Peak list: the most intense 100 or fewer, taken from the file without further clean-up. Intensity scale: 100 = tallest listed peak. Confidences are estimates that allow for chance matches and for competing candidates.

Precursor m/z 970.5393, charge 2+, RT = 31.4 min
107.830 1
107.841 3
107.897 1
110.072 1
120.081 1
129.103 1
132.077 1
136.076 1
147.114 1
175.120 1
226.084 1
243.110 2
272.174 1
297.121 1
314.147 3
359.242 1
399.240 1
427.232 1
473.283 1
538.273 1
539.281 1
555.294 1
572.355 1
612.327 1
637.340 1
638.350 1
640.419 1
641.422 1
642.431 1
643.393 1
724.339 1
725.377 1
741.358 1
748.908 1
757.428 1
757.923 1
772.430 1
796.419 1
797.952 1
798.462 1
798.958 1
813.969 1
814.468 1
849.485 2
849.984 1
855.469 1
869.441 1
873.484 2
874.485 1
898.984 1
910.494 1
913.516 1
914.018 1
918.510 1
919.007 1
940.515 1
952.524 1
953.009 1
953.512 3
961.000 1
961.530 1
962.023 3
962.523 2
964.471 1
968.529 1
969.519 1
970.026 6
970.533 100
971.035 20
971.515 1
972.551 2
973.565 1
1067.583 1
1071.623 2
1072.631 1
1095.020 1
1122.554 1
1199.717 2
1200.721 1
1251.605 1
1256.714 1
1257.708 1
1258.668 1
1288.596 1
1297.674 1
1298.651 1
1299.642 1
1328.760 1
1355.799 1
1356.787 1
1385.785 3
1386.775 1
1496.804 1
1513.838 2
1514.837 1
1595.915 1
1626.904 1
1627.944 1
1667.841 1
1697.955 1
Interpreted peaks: 175.120 is y1 +R | 359.242 is y3 +AI | 473.283 is y4 +N | 572.355 is y5 +V | 643.393 is y6 +A | 772.430 is y7 +E | 873.484 is y8 +T | 972.551 is y9 +V | 1071.623 is y10 +V | 1199.717 is y11 +K | 1328.760 is y12 +E | 1385.785 is y13 +G | 1513.838 is y14 +Q | 757.428 is y14 2+ | 1626.904 is y15 +L | 813.969 is y15 2+ | 1697.955 is y16 +A | 849.485 is y16 2+ | 913.516 is y17 2+ +Q | 243.110 is b2 +NQ | 314.147 is b3 +A | 427.232 is b4 +L | 555.294 is b5 +Q | 741.358 is b7 +GE | 869.441 is b8 +K | 968.529 is b9 +V | 1067.583 is b10 +V | 1297.674 is b12 +TE | 855.469 is y8-H2O | 1496.804 is y14-NH3 | 748.908 is y14-NH3 2+ | 226.084 is b2-NH3 | 297.121 is b3-NH3 | 538.273 is b5-NH3 | 724.339 is b7-NH3 | 399.240 is a4 | 961.530 is precursor-H2O 2+ | 962.023 is precursor-NH3 2+ | 970.533 is precursor 2+ | 757.923 is y14 2+ iso1 | 814.468 is y15 2+ iso1 | 849.984 is y16 2+ iso1 | 874.485 is y8 iso1 | 914.018 is y17 2+ iso1 | 962.523 is precursor-NH3 2+ iso1 | 971.035 is precursor 2+ iso1 | 1072.631 is y10 iso1 | 1200.721 is y11 iso1 | 1514.837 is y14 iso1
Suggested sequence: NQALQGEKVVTEAVNAIR
Reliability: firm
PTMs: none; Precursor mass error: +7.9 ppm; Intensity explained: 83%; Cleavages seen: 16 of 17; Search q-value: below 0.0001; Organism: Nitratidesulfovibrio vulgaris; Measured neutral mass: 1939.064 Da

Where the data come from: Species in the dataset: Nitratidesulfovibrio vulgaris str. Hildenborough and Methanococcus maripaludis S2. The sample: material: whole cells; medium: CCMA medium, anaerobic, 37 °C; time: stationary phase. Proteolytic enzyme: trypsin. The measurements used Orbitrap Exploris 480 as the mass spectrometer and HCD for fragmentation.